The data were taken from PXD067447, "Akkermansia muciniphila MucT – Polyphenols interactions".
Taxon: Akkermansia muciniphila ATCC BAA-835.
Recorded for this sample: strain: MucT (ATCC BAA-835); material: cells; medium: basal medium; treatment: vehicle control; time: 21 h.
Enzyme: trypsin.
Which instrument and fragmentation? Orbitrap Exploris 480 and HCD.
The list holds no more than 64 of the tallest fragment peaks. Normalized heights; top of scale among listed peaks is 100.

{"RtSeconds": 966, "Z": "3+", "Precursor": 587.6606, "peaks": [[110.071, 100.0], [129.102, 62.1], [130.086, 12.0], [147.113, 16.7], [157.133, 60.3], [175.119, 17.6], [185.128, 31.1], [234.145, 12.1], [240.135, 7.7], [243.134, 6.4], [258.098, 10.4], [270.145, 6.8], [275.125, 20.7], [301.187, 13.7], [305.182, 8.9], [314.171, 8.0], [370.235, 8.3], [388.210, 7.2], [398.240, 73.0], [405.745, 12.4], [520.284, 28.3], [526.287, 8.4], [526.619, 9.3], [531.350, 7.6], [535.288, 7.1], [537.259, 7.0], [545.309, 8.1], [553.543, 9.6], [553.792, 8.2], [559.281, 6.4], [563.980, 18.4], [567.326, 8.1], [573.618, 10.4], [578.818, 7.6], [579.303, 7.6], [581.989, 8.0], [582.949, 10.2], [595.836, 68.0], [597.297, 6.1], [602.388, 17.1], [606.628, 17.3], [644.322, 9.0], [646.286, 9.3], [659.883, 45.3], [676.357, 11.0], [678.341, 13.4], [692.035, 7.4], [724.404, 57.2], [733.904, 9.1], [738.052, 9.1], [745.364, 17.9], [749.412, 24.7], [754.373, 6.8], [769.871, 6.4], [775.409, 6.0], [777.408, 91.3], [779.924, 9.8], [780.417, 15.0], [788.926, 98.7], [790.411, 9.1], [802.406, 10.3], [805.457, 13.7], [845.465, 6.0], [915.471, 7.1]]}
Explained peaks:
- 175.119: y1+ +R
- 805.457: y7+
- 567.326: y10++ +TAR
- 595.836: y11++ +G
- 659.883: y12++ +K
- 724.404: y13++ +E
- 788.926: y14++ +E
- 526.287: y14+++
- 845.465: y15++ +L
- 563.980: y15+++
- 185.128: b2+ +AL
- 314.171: b3+ +E
- 779.924: y14-H2O++
- 780.417: y14-NH3++
- 749.412: b14-H2O++
- 157.133: a2+
- 581.989: precursor-NH3+++
- 526.619: y14+++ 13C
Peptide candidates:
1. ALEEKGTARPVYSLAR (confident)
PTMs: none
Theoretical neutral mass: 1759.9581 Da
Explained intensity: 40%
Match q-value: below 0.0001
Protein: ATP-dependent nuclease subunit B-like protein (Amuc_1562, B2ULJ6)
Residues: 330-345
Species: Akkermansia muciniphila
Neutral mass: 1759.960 Da
Residues the ladder does not order: T7-R9, P10-A15